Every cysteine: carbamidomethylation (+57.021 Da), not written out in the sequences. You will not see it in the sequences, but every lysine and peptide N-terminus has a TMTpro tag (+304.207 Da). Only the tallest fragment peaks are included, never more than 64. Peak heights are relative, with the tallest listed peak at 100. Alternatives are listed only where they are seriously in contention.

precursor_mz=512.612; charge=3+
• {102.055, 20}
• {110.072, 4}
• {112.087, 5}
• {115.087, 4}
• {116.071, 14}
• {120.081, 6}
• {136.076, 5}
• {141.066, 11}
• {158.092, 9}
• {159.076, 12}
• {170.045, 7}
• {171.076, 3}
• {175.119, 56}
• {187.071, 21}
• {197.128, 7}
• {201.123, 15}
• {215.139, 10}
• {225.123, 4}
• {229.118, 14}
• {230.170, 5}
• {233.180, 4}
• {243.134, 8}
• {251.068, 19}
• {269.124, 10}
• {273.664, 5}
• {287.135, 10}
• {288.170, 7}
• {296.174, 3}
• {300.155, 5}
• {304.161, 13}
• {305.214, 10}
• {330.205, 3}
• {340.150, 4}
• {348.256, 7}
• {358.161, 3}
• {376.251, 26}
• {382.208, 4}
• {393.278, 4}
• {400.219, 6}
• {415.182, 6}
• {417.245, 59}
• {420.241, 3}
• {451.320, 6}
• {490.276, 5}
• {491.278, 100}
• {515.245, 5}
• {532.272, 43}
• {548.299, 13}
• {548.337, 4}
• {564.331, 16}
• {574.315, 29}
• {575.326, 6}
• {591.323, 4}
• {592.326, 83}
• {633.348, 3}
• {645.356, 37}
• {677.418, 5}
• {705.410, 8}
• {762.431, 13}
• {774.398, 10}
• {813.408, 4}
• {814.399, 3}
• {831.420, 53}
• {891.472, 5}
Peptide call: ADTLGELDLER
Conf.: 99%
Alternative assignments: none close
Molecular formula: C59[13C]7H111N15[15N]2O24
Matched intensity: 82%
Bond coverage: 10 of 10
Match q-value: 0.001
Labelled peaks:
• {102.055, 20} (Imm-E)
• {110.072, 4} (?)
• {112.087, 5} (Imm-R-17)
• {115.087, 4} (?)
• {116.071, 14} (?)
• {120.081, 6} (?)
• {136.076, 5} (?)
• {141.066, 11} (?)
• {158.092, 9} (y(1)-17)
• {159.076, 12} (internal GE-28)
• {170.045, 7} (?)
• {171.076, 3} (?)
• {175.119, 56} (y(1))
• {187.071, 21} (internal GE)
• {197.128, 7} (internal TL-18)
• {201.123, 15} (internal LD-28)
• {215.139, 10} (internal TL)
• {225.123, 4} (internal EL-18)
• {229.118, 14} (internal LD)
• {230.170, 5} (?)
• {233.180, 4} (?)
• {243.134, 8} (internal EL)
• {251.068, 19} (?)
• {269.124, 10} (?)
• {273.664, 5} (?)
• {287.135, 10} (y(2)-17)
• {288.170, 7} (?)
• {296.174, 3} (?)
• {300.155, 5} (internal LGE)
• {304.161, 13} (y(2))
• {305.214, 10} (cleaved tag)
• {330.205, 3} (?)
• {340.150, 4} (internal ELD-18)
• {348.256, 7} (a(1))
• {358.161, 3} (internal ELD)
• {376.251, 26} (b(1))
• {382.208, 4} (?)
• {393.278, 4} (?)
• {400.219, 6} (y(3)-17)
• {415.182, 6} (internal GELD)
• {417.245, 59} (y(3))
• {420.241, 3} (?)
• {451.320, 6} (?)
• {490.276, 5} (?)
• {491.278, 100} (b(2))
• {515.245, 5} (y(4)-17)
• {532.272, 43} (y(4))
• {548.299, 13} (?)
• {548.337, 4} (?)
• {564.331, 16} (a(3))
• {574.315, 29} (b(3)-18)
• {575.326, 6} (?)
• {591.323, 4} (?)
• {592.326, 83} (b(3))
• {633.348, 3} (?)
• {645.356, 37} (y(5))
• {677.418, 5} (a(4))
• {705.410, 8} (b(4))
• {762.431, 13} (b(5))
• {774.398, 10} (y(6))
• {813.408, 4} (y(7)-18)
• {814.399, 3} (y(7)-17)
• {831.420, 53} (y(7))
• {891.472, 5} (b(6))

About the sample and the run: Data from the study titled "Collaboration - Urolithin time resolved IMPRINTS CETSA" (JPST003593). Sample from Homo sapiens. Sample details: strain: HEK293; material: cells; fraction: 2. The enzyme used for digestion was trypsin. The instrument was Q Exactive, and the fragmentation method was HCD.